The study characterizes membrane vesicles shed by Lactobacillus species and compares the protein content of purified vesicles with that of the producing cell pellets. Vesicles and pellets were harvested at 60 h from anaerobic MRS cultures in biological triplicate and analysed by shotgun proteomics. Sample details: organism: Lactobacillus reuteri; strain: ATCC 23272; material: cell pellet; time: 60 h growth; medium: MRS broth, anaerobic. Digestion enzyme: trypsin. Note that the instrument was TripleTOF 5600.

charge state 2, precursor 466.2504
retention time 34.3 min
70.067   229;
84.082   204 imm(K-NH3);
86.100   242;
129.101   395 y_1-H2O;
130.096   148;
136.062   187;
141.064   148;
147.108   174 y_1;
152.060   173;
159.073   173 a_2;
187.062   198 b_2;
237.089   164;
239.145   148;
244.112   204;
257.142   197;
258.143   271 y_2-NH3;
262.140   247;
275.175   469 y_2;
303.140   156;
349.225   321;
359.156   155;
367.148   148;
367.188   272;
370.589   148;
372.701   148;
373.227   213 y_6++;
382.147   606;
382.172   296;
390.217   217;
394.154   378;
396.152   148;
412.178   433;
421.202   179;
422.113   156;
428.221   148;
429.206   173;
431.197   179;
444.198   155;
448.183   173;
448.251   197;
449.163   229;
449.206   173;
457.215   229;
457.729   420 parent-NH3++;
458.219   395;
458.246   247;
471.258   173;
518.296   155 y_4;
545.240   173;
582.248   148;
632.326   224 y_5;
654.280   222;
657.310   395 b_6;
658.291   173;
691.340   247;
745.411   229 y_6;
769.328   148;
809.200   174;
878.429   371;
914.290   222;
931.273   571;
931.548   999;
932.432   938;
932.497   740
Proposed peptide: ADLNKDQK
Confidence: 0.99
Molecular formula: C38H66N12O15; Precursor mass error: +9.9 ppm; Share of listed intensity explained: 21%; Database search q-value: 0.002; From protein: Leucine--tRNA ligase (leuS, A5VL28); Protein positions: 24-31; Precursor neutral mass: 930.486 Da